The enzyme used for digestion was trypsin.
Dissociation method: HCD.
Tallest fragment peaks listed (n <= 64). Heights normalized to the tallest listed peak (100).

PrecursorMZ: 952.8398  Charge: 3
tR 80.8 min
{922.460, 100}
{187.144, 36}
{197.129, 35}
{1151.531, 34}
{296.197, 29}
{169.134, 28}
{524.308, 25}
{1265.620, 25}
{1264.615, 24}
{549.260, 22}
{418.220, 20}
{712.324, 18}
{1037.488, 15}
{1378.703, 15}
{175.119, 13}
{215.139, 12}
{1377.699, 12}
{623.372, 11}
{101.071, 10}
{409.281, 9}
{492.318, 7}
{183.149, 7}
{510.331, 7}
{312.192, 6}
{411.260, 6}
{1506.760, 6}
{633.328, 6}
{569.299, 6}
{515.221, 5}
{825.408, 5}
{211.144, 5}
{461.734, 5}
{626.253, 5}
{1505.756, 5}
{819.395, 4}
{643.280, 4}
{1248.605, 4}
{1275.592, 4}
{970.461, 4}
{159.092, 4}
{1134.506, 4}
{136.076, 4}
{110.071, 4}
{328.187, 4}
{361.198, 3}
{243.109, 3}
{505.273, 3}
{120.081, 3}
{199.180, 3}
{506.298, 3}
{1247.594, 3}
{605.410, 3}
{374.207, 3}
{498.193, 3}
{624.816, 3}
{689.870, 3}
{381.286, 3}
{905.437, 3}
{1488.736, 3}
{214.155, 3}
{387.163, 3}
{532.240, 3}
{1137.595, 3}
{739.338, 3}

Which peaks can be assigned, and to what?
| m/z | ion |
|---|---|
| 175.119 | y1 +R |
| 361.198 | y2 +W |
| 418.220 | y3 +G |
| 549.260 | y4 +M |
| 712.324 | y5 +Y |
| 825.408 | y6 +L |
| 922.460 | y7 +P |
| 461.734 | y7^2 |
| 1037.488 | y8 +D |
| 1151.531 | y9 +N |
| 1264.615 | y10 +L |
| 1377.699 | y11 +L |
| 1505.756 | y12 +Q |
| 215.139 | b2 +TL |
| 312.192 | b3 +P |
| 411.260 | b4 +V |
| 510.331 | b5 +V |
| 532.240 | y4-NH3 |
| 905.437 | y7-NH3 |
| 1134.506 | y9-NH3 |
| 1247.594 | y10-NH3 |
| 1488.736 | y12-NH3 |
| 197.129 | b2-H2O |
| 492.318 | b5-H2O |
| 187.144 | a2 |
| 183.149 | int. LP-CO |
| 211.144 | int. LP |
| 243.109 | int. NQ |
| 296.197 | int. PVV |
| 328.187 | int. VLD |
| 374.207 | int. PLY |
| 387.163 | int. GTNN |
| 409.281 | int. LPVV |
| 524.308 | int. PVVLD |
| 623.372 | int. PVVLDV |
| 101.071 | immonium Q |
| 136.076 | immonium Y |
| 159.092 | immonium W |
| 1248.605 | y10-NH3 iso1 |
| 1265.620 | y10 iso1 |
| 1378.703 | y11 iso1 |
| 1506.760 | y12 iso1 |

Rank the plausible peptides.
  TLPVVLDVGTNNQQLLNDPLYMGWR (confidence 90%)